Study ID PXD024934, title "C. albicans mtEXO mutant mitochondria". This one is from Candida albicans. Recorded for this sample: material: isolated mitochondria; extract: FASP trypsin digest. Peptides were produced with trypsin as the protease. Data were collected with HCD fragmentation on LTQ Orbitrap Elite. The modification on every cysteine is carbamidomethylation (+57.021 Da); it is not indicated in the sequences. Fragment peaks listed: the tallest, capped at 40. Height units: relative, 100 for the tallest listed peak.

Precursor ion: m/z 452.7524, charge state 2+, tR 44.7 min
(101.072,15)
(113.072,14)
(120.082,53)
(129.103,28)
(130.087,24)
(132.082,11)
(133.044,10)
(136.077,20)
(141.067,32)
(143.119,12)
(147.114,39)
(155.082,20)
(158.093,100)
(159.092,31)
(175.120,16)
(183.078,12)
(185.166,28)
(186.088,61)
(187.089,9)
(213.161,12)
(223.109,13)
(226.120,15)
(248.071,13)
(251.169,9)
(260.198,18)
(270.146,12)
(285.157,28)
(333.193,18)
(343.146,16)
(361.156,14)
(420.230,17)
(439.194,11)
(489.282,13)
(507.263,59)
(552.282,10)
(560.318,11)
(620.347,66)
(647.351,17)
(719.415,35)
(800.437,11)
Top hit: NAVISCLK 99%
Modifications: only the fixed ones
Chemical formula: C38H69N11O12S
Mass error: +6.0 ppm
Explained intensity: 60%
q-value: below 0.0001
Protein match: MICOS complex subunit MIC19 (CAALFM_C100450CA, A0A1D8PC73)
Species: Candida albicans
Order not fixed by the main ion series: N1-A2
Fragment matches:
(101.072,15) none
(113.072,14) none
(120.082,53) none
(129.103,28) y_1-H2O
(130.087,24) y_1-NH3
(132.082,11) none
(133.044,10) Imm-C(cam)
(136.077,20) none
(141.067,32) none
(143.119,12) none
(147.114,39) y_1
(155.082,20) none
(158.093,100) a_2
(159.092,31) none
(175.120,16) none
(183.078,12) none
(185.166,28) VI-CO internal
(186.088,61) b_2
(187.089,9) none
(213.161,12) VI internal
(223.109,13) none
(226.120,15) none
(248.071,13) SC internal
(251.169,9) none
(260.198,18) y_2
(270.146,12) none
(285.157,28) b_3
(333.193,18) none
(343.146,16) ISC-H2O internal
(361.156,14) ISC internal
(420.230,17) y_3
(439.194,11) none
(489.282,13) none
(507.263,59) y_4
(552.282,10) none
(560.318,11) none
(620.347,66) y_5
(647.351,17) none
(719.415,35) y_6
(800.437,11) none